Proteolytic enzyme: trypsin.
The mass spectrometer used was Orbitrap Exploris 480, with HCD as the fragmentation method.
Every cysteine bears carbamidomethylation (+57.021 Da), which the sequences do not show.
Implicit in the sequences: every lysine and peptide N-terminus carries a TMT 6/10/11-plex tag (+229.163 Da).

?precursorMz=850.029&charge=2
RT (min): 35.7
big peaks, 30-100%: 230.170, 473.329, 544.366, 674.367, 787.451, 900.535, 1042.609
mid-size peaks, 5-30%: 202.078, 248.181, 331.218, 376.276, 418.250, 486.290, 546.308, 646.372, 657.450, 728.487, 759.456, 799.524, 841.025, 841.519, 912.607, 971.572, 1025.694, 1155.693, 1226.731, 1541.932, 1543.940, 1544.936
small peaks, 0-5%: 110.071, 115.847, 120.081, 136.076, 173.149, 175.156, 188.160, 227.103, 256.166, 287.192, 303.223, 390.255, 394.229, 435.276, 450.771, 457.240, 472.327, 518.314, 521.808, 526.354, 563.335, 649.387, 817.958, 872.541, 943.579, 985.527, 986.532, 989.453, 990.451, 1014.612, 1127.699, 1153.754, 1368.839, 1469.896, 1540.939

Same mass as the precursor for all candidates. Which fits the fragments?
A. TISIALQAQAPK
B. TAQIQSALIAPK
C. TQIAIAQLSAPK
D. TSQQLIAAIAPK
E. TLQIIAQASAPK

D

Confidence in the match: 99%
Interpreted peaks: 473.329 y(2); 787.451 b(5); 1042.609 b(8); 544.366 y(3); 230.170 tag ion; 900.535 b(6); 674.367 b(4); 971.572 b(7); 1155.693 b(9); 1226.731 b(10); 799.524 y(6); 376.276 y(1); 728.487 y(5); 546.308 b(3); 912.607 y(7); 657.450 y(4); 331.218 b(1); 841.519 precursor-NH3^2; 759.456 a(5); 646.372 a(4); 418.250 b(2); 841.025 precursor-H2O^2; 1025.694 y(8); 872.541 a(6); 518.314 a(3); 303.223 a(1); 1153.754 y(9); 1127.699 a(9); 1368.839 y(11); 1014.612 a(8); 390.255 a(2); 457.240 int. SQQL; 526.354 y(3)-H2O; 943.579 a(7); 256.166 int. IAA